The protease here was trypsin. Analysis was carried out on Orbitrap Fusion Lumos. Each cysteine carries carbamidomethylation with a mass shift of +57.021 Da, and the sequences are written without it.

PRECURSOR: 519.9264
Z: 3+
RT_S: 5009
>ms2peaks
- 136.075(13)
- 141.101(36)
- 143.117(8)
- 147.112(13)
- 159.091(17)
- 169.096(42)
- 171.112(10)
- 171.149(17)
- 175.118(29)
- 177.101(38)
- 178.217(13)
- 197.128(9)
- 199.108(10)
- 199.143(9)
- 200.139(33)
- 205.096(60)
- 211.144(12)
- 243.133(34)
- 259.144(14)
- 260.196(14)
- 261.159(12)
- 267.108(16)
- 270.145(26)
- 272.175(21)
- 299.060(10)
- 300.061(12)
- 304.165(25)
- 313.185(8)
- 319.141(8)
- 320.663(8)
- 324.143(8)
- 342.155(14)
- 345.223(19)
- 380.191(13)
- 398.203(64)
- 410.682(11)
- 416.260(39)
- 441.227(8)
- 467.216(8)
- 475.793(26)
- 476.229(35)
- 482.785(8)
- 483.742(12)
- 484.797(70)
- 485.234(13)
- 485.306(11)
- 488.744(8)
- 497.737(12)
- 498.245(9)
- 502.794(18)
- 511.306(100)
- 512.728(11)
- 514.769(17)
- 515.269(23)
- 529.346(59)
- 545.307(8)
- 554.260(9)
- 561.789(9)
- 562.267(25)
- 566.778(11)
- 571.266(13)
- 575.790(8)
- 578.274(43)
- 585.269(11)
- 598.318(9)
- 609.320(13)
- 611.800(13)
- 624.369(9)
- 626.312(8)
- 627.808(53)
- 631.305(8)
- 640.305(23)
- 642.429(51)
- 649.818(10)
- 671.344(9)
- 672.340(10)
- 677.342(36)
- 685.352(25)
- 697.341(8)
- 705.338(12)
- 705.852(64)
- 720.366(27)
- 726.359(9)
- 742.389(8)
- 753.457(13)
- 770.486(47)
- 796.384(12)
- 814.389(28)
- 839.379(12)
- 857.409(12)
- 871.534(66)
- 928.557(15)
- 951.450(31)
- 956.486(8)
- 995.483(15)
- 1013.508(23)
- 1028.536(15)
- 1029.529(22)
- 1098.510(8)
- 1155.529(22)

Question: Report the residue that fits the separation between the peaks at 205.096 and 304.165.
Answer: They sit 99.069 apart, and that matches valine (V) (residue mass 99.068).

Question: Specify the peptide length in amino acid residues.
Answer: Its length is 14 residues.

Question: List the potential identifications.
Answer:
  FGVVGFHESLSHEL [secure]

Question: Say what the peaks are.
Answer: y13(2+) at 705.852, y3 at 398.203, b2 at 205.096, y11(2+) at 627.808, y10(2+) at 578.274, a2 at 177.101, y12(2+) at 677.342, y8(2+) at 476.229, y2-H2O at 243.133, y8 at 951.450, y7 at 814.389, b3 at 304.165, y6 at 685.352, y10 at 1155.529, GFH internal at 342.155, y4 at 485.234, y3-H2O at 380.191, y7-H2O at 796.384, y5 at 598.318, VGFH internal at 441.227, y9 at 1098.510, GVVG internal at 313.185

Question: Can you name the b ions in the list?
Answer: b2 and b3.